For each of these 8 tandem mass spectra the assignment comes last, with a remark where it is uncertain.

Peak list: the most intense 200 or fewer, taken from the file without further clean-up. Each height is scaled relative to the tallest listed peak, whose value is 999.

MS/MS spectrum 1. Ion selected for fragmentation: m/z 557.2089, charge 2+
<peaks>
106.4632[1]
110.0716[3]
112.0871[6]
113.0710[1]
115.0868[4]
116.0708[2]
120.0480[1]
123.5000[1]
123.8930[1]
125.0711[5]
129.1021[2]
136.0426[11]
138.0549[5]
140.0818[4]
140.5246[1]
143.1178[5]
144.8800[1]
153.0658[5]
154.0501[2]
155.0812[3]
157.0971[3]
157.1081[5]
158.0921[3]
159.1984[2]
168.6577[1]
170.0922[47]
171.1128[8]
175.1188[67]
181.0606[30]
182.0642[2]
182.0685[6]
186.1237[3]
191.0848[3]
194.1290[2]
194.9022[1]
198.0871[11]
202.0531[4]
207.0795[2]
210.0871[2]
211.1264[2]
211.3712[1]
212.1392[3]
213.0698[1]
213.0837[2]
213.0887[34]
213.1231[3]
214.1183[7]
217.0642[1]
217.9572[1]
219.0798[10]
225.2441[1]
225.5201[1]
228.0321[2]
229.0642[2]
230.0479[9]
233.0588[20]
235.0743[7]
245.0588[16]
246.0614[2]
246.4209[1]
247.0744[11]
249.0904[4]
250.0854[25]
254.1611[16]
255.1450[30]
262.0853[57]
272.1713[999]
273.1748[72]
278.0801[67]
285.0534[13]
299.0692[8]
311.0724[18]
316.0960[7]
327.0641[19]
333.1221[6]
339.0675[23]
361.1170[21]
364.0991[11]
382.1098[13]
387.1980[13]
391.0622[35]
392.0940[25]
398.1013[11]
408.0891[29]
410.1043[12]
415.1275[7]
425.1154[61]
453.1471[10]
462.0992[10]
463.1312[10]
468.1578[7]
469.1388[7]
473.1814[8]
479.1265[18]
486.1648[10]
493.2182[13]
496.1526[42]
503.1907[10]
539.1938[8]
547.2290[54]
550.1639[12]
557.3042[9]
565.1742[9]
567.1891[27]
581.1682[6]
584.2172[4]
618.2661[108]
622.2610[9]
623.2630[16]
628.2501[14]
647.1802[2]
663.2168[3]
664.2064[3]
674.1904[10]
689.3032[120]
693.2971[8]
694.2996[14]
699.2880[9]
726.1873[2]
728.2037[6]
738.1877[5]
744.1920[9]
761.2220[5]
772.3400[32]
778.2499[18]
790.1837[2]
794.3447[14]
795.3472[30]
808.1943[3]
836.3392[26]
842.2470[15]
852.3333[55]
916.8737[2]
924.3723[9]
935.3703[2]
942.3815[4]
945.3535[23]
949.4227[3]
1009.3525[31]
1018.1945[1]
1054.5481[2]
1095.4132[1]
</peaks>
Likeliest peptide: NM(+31.99)M(+15.99)AAC(+57.02)DPR
Match confidence: 0.85
Lower-ranked matches: none found
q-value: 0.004
Observed mass: 1112.403 Da
Fragment annotation: 112.09 [immonium R-NH3], 157.11 [y1-H2O], 158.09 [y1-NH3], 175.12 [y1], 191.08 [int. M(+15.99)A-CO], 213.09 [int. DP], 219.08 [int. M(+15.99)A], 250.09 [a2], 254.16 [y2-H2O], 255.15 [y2-NH3], 272.17 [y2], 273.17 [y2 iso1], 278.08 [b2], 311.07 [int. M(+31.99)M(+15.99)], 361.12 [b3-CH4SO], 382.11 [int. M(+31.99)M(+15.99)A], 387.20 [y3], 408.09 [b3-NH3], 425.12 [b3], 453.15 [int. M(+31.99)M(+15.99)AA], 468.16 [a4], 479.13 [b4-NH3], 496.15 [b4], 503.19 [b5-CH4SO], 539.19 [a5], 547.23 [y4], 550.16 [b5-NH3], 567.19 [b5], 618.27 [y5], 689.30 [y6], 772.34 [y7-CH4SO], 778.25 [b7-CH4SO], 836.34 [y7], 842.25 [b7], 935.37 [y8-CH4SO]

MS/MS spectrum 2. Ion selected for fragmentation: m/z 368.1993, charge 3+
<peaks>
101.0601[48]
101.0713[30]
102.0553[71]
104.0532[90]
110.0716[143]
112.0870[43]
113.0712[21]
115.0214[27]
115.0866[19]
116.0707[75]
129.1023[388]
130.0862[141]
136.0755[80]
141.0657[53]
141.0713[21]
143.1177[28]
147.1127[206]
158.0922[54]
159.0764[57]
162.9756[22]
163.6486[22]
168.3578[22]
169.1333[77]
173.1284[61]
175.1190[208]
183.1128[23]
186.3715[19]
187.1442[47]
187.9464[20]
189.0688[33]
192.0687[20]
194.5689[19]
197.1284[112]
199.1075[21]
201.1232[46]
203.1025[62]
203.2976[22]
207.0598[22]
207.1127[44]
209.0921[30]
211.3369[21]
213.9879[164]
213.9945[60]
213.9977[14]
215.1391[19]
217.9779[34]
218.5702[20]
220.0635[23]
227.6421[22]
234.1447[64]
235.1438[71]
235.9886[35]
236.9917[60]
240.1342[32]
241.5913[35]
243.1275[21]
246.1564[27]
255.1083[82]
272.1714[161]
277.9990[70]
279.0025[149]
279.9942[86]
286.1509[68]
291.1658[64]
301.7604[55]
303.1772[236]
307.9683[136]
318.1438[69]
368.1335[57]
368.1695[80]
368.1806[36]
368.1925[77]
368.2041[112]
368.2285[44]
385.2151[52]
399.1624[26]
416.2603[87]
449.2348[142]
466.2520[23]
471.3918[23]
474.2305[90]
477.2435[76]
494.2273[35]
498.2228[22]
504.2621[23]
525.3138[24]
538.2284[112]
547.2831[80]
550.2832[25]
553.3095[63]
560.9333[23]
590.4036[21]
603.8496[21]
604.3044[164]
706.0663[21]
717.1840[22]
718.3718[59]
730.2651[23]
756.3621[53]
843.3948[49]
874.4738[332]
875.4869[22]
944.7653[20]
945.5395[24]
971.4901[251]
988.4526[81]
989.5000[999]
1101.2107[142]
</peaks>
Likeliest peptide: IDRPATGTGSK
Match confidence: 0.99
Lower-ranked matches: none found
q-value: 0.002
Species: Homo sapiens
Observed mass: 1101.576 Da
Fragment annotation: 112.09 [immonium R-NH3], 129.10 [y1-H2O], 130.09 [y1-NH3], 147.11 [y1], 201.12 [a2], 234.14 [y2], 291.17 [y3], 385.22 [b3], 449.23 [y5], 525.31 [a5], 550.28 [y6], 553.31 [b5], 718.37 [y8], 874.47 [y9], 971.49 [y10-H2O], 989.50 [y10]

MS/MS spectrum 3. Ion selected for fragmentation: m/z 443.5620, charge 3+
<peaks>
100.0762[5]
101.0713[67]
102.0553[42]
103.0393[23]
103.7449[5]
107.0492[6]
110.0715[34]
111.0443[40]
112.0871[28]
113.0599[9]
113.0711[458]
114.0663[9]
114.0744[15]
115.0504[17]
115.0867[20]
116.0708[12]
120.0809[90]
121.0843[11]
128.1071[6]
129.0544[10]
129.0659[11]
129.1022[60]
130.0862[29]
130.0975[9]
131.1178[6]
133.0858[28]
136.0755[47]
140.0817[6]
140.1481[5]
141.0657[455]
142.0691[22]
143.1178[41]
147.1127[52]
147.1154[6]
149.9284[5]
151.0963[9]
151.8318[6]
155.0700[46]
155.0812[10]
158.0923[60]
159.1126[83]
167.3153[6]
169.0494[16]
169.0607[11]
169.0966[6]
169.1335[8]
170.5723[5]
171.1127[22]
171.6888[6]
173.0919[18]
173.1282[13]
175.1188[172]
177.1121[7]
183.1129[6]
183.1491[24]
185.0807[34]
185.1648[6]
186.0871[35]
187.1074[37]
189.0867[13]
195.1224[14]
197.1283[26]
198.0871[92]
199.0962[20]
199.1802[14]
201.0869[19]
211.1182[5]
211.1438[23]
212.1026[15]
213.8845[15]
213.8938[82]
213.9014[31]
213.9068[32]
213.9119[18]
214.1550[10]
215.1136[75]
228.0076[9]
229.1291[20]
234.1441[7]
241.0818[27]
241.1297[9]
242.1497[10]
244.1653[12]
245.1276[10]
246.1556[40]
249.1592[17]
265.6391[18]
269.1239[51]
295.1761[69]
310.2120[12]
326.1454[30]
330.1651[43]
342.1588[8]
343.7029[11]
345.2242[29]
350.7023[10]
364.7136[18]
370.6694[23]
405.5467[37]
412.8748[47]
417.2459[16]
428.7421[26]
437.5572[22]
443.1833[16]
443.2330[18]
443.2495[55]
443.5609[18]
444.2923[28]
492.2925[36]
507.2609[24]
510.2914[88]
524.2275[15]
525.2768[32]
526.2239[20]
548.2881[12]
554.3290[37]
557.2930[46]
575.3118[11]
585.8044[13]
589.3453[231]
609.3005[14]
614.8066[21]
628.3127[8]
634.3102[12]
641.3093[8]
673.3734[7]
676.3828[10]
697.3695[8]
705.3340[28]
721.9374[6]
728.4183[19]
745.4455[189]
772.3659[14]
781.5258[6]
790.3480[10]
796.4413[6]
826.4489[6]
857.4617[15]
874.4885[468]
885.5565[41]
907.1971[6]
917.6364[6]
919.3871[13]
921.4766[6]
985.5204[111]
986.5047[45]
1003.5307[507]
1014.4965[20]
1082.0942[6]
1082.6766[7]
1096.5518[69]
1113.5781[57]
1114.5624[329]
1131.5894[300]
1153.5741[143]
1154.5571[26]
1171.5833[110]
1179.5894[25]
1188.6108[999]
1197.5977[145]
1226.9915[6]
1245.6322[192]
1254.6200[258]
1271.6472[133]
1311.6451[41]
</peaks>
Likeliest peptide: (+26.02)-GGGQEERPFVAR
Match confidence: 0.90
Lower-ranked matches: none found
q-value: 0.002
Species: Homo sapiens
Observed mass: 1327.664 Da
Fragment annotation: 101.07 [immonium Q], 102.06 [immonium E], 112.09 [immonium R-NH3], 113.07 [a2], 114.07 [a2 iso1], 115.05 [int. GG], 120.08 [immonium F], 121.08 [immonium F iso1], 141.07 [b2], 142.07 [b2 iso1], 143.12 [int. VA-CO], 158.09 [y1-NH3], 171.11 [int. VA], 175.12 [y1], 186.09 [int. GQ], 198.09 [b3], 229.13 [y2-NH3], 245.13 [int. PF], 246.16 [y2], 295.18 [y5²⁺], 326.15 [b4], 345.22 [y3], 364.71 [y6-NH3²⁺], 370.67 [b7²⁺], 428.74 [y7-H2O²⁺], 437.56 [precursor-H2O³⁺], 443.56 [precursor³⁺], 492.29 [y4], 557.29 [y9-H2O²⁺], 585.80 [y10-H2O²⁺], 589.35 [y5], 614.81 [y11-NH3²⁺], 728.42 [y6-NH3], 745.45 [y6], 857.46 [y7-NH3], 874.49 [y7], 985.52 [y8-H2O], 986.50 [y8-NH3], 1003.53 [y8], 1113.58 [y9-H2O], 1114.56 [y9-NH3], 1131.59 [y9], 1154.56 [b11], 1171.58 [y10-NH3], 1188.61 [y10], 1245.63 [y11]

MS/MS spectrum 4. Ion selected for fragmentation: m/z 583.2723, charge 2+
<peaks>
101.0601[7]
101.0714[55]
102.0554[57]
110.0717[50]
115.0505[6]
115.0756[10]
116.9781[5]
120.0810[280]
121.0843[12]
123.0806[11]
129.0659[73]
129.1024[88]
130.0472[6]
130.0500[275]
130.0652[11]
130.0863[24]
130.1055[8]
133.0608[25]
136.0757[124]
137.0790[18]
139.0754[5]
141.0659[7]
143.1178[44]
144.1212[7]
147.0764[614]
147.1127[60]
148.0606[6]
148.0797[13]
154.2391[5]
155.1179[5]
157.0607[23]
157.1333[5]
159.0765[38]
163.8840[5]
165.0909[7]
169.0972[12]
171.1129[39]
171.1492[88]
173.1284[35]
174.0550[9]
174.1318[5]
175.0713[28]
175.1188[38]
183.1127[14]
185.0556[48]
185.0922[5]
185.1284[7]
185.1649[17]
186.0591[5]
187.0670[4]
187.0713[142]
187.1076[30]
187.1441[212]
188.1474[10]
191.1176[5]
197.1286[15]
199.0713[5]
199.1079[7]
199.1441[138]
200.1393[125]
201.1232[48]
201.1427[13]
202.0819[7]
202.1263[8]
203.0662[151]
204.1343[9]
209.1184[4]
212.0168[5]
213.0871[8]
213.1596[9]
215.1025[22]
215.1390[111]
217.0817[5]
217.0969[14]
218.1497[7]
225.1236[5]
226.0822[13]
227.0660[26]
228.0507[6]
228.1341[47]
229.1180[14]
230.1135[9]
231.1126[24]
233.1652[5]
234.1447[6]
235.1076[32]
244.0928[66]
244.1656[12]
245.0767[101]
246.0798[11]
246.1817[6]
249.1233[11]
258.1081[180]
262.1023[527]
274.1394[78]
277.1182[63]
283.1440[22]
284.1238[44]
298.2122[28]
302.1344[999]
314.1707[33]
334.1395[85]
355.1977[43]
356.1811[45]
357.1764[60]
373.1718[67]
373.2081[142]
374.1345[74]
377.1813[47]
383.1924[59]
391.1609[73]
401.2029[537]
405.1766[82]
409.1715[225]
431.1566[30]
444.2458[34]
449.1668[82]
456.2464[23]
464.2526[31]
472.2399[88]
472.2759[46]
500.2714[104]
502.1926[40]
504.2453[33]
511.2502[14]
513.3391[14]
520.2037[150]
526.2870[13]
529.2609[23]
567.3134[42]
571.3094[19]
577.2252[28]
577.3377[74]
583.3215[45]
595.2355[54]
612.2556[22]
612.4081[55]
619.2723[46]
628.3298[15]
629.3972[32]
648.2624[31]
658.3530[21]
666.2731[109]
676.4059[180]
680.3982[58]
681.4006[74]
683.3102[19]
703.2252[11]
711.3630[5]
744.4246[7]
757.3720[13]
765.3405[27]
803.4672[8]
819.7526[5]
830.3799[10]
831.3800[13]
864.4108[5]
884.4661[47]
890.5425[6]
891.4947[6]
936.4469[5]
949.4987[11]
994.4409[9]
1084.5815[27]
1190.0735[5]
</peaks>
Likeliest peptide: EVASLQENFE
Match confidence: 0.20
Lower-ranked matches: EVASLQEFNE 0.10
Observed mass: 1164.530 Da
Fragment annotation, taking the likeliest candidate: 101.07 [immonium Q], 102.06 [a1], 120.08 [immonium F], 121.08 [immonium F iso1], 130.05 [y1-H2O], 148.06 [y1], 201.12 [a2], 202.13 [a2 iso1], 229.12 [b2], 277.12 [y2-H2O], 391.16 [y3-H2O], 409.17 [y3], 472.28 [a5], 500.27 [b5], 520.20 [y4-H2O], 628.33 [b6], 648.26 [y5-H2O], 666.27 [y5], 757.37 [b7]

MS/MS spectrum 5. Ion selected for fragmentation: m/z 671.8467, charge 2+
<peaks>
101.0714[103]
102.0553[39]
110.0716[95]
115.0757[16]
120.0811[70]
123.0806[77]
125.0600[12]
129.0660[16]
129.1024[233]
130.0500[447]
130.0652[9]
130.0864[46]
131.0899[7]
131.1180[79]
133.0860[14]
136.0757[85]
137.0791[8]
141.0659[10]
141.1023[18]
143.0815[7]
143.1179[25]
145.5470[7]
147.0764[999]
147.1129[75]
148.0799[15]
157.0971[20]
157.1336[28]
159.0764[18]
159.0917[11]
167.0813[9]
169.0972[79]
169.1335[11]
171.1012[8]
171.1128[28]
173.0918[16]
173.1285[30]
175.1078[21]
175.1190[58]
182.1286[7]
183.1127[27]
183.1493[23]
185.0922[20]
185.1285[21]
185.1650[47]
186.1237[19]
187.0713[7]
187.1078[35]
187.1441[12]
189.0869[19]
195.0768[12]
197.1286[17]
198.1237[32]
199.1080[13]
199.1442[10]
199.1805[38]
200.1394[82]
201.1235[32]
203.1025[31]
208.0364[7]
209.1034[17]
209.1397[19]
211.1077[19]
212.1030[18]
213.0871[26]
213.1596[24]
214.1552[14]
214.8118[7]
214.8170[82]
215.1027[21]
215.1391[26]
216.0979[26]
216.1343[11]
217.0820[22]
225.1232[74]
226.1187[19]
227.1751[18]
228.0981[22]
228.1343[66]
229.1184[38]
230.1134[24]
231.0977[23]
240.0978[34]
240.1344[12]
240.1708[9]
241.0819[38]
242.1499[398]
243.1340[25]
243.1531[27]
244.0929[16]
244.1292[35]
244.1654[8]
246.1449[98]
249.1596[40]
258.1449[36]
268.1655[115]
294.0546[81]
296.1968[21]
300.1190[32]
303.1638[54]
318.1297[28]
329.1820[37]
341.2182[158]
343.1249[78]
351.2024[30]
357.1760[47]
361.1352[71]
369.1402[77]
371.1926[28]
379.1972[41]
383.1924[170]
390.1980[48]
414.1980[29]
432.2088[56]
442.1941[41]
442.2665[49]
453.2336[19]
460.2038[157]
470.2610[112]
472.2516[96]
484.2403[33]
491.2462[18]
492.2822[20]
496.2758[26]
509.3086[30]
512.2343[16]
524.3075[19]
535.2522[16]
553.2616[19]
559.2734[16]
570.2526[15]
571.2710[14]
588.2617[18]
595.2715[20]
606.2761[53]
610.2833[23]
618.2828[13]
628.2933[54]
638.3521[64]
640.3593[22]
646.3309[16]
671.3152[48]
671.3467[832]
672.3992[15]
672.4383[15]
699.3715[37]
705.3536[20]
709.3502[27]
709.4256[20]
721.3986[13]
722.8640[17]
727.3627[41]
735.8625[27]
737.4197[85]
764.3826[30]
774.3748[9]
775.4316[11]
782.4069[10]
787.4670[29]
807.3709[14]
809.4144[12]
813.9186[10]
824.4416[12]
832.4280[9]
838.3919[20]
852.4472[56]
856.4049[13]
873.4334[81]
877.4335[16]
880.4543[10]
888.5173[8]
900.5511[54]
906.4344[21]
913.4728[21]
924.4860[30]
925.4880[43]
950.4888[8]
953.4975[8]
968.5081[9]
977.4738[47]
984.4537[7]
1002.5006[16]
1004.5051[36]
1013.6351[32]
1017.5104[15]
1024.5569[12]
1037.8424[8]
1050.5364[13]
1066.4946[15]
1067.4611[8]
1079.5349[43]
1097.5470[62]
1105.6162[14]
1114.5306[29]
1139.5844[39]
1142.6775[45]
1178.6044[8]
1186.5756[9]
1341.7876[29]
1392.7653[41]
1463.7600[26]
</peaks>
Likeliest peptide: LQVEPAVDTSGVQ
Match confidence: 0.99
Lower-ranked matches: none found
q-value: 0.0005
Species: Homo sapiens
Observed mass: 1341.679 Da
Fragment annotation: 101.07 [immonium Q], 102.06 [immonium E], 129.07 [y1-H2O], 129.10 [int. GV-CO], 130.05 [y1-NH3], 141.10 [int. PA-CO], 143.12 [int. AV-CO], 147.08 [y1], 148.08 [y1 iso1], 157.10 [int. GV], 169.10 [int. PA], 171.11 [int. AV], 187.11 [int. VD-CO], 189.09 [int. TS], 214.16 [a2], 215.10 [int. VD], 217.08 [int. DT], 225.12 [b2-NH3], 226.12 [int. SGV-H2O], 228.13 [y2-H2O], 229.12 [y2-NH3], 242.15 [b2], 243.15 [b2 iso1], 244.13 [int. SGV], 246.14 [y2], 268.17 [int. PAV], 303.16 [y3], 341.22 [b3], 357.18 [int. QVE], 361.14 [int. DTSG], 383.19 [int. PAVD], 390.20 [y4], 442.27 [a4], 453.23 [b4-NH3], 470.26 [b4], 484.24 [int. PAVDT], 491.25 [y5], 571.27 [int. PAVDTS], 588.26 [y6-H2O], 606.28 [y6], 638.35 [b6], 709.43 [a7], 737.42 [b7], 852.45 [b8], 856.40 [y9-NH3], 873.43 [y9], 953.50 [b9], 1079.53 [b11-H2O], 1097.55 [b11], 1178.60 [b12-H2O]

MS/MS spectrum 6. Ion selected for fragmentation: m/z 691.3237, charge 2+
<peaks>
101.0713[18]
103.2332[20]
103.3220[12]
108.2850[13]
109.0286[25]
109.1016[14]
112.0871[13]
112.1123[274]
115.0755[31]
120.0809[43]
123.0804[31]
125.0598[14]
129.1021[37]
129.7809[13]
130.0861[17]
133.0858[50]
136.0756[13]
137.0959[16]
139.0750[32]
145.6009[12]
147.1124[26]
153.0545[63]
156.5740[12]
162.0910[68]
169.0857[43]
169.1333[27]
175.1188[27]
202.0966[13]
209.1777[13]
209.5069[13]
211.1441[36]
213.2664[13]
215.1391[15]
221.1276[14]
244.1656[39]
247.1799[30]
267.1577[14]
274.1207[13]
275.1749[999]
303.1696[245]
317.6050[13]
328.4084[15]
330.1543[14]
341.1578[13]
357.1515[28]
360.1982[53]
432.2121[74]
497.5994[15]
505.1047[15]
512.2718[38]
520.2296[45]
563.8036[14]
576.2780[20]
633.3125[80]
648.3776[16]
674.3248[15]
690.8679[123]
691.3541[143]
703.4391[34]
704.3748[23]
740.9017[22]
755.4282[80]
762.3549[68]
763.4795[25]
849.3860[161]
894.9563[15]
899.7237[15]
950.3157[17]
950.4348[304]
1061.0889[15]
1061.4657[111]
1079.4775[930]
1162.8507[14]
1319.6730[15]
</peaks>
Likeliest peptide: (+26.02)-YIETSELC(+57.02)GGAR
Match confidence: 0.80
Lower-ranked matches: none found
Observed mass: 1380.633 Da
Fragment annotation: 112.09 [immonium R-NH3], 136.08 [immonium Y], 162.09 [a1], 175.12 [y1], 274.12 [int. LC(+57.02)], 275.17 [a2], 303.17 [b2], 360.20 [y4], 432.21 [b3], 520.23 [y5], 633.31 [y6], 762.35 [y7], 849.39 [y8], 950.43 [y9], 1061.47 [b9-H2O], 1079.48 [b9]

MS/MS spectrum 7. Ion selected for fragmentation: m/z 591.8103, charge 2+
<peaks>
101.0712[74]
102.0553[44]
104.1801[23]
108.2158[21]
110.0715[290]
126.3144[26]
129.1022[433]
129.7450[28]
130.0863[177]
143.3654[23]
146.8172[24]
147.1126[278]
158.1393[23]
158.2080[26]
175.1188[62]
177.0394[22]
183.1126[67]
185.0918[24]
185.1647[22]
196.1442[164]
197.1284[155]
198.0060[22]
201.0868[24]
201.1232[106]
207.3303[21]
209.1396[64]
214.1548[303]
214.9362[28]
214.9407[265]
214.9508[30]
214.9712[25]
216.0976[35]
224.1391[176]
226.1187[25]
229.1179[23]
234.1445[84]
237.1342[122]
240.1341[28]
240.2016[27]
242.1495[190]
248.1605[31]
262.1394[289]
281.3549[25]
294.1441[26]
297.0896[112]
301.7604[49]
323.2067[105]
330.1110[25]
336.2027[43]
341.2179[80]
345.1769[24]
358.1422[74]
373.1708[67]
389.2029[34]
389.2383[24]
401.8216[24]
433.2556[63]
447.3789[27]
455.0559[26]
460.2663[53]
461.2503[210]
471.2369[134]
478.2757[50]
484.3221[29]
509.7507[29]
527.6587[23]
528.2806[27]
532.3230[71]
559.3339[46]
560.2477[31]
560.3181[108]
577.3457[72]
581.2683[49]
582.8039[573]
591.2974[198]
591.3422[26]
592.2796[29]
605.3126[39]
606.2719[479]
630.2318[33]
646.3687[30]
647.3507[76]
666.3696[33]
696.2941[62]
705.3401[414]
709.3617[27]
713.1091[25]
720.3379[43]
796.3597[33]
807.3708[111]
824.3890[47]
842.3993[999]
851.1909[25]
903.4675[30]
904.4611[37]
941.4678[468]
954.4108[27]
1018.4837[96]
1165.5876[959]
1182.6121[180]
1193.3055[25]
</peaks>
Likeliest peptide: QLVHVSQEDK
Match confidence: 0.99
Lower-ranked matches: none found
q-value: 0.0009
Species: Homo sapiens
Observed mass: 1181.606 Da
Fragment annotation: 101.07 [a1], 102.06 [immonium E], 110.07 [immonium H], 129.10 [y1-H2O], 130.09 [y1-NH3], 147.11 [y1], 209.14 [int. VH-CO], 214.15 [a2], 216.10 [int. SQ], 224.14 [b2-H2O], 237.13 [int. VH], 242.15 [b2], 262.14 [y2], 323.21 [b3-H2O], 336.20 [int. VHV], 341.22 [b3], 373.17 [y3-H2O], 460.27 [b4-H2O], 471.24 [y8²⁺], 478.28 [b4], 509.75 [b9-H2O²⁺], 559.33 [b5-H2O], 560.32 [b5-NH3], 577.35 [b5], 582.80 [precursor-H2O²⁺], 606.27 [y5], 646.37 [b6-H2O], 647.35 [b6-NH3], 705.34 [y6], 824.39 [y7-H2O], 842.40 [y7], 903.47 [b8-H2O], 941.47 [y8], 1182.61 [precursor]

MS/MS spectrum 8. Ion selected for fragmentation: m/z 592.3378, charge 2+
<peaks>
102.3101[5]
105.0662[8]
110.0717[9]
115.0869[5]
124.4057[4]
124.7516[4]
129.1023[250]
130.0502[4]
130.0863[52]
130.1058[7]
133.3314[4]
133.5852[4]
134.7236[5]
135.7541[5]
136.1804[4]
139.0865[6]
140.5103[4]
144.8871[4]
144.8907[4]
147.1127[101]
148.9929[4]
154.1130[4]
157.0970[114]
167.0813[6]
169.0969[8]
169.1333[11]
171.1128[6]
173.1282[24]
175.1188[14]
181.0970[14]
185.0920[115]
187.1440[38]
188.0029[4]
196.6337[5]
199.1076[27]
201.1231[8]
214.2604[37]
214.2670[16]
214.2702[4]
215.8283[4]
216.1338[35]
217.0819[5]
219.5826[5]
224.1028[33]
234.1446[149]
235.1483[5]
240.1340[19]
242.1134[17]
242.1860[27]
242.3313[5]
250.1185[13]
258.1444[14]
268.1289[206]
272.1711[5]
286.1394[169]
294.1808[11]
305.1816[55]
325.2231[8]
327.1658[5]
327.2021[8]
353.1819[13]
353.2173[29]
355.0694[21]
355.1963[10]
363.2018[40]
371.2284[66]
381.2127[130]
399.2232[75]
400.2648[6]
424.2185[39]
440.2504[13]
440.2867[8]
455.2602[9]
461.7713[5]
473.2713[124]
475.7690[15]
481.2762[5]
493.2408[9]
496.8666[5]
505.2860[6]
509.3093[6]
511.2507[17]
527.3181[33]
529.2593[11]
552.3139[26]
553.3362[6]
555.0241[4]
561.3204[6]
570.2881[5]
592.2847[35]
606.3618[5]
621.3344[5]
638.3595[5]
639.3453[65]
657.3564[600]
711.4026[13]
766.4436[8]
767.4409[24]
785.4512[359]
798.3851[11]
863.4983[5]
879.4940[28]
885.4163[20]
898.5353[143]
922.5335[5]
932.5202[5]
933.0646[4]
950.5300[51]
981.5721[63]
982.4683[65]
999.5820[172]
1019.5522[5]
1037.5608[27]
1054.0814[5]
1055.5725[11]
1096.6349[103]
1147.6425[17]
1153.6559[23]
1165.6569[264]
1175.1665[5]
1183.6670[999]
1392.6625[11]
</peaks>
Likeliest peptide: SPTIKPSPAASK
Match confidence: 0.99
Lower-ranked matches: none found
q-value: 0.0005
Species: Homo sapiens
Observed mass: 1182.661 Da
Fragment annotation: 129.10 [y1-H2O], 130.09 [y1-NH3], 130.11 [y1-H2O iso1], 147.11 [y1], 157.10 [a2], 167.08 [b2-H2O], 169.10 [int. PA], 171.11 [int. PT-CO], 181.10 [int. PT-H2O], 185.09 [b2], 199.11 [int. PT], 216.13 [y2-H2O], 234.14 [y2], 235.15 [y2 iso1], 240.13 [int. PAA], 242.19 [int. IK], 258.14 [a3], 268.13 [b3-H2O], 286.14 [b3], 305.18 [y3], 327.17 [int. SPAA], 353.18 [int. PSPA], 371.23 [a4], 381.21 [b4-H2O], 399.22 [b4], 424.22 [int. PSPAA], 440.25 [b9²⁺], 440.29 [int. PTIK], 455.26 [y5-H2O], 473.27 [y5], 475.77 [b10²⁺], 509.31 [b5-H2O], 511.25 [int. PSPAAS], 527.32 [b5], 606.36 [b6-H2O], 639.35 [y7-H2O], 657.36 [y7], 711.40 [b7], 767.44 [y8-H2O], 785.45 [y8], 879.49 [b9], 898.54 [y9], 922.53 [a10], 932.52 [b10-H2O], 950.53 [b10], 981.57 [y10-H2O], 999.58 [y10], 1019.55 [b11-H2O], 1037.56 [b11], 1096.63 [y11], 1183.67 [precursor]

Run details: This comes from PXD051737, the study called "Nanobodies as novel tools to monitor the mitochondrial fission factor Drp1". The sample is from Homo sapiens. Digestion: trypsin. The mass spectrometer used for acquisition was Q Exactive HF. Where isotope peaks gave a fragment's charge, it was converted to its singly charged m/z.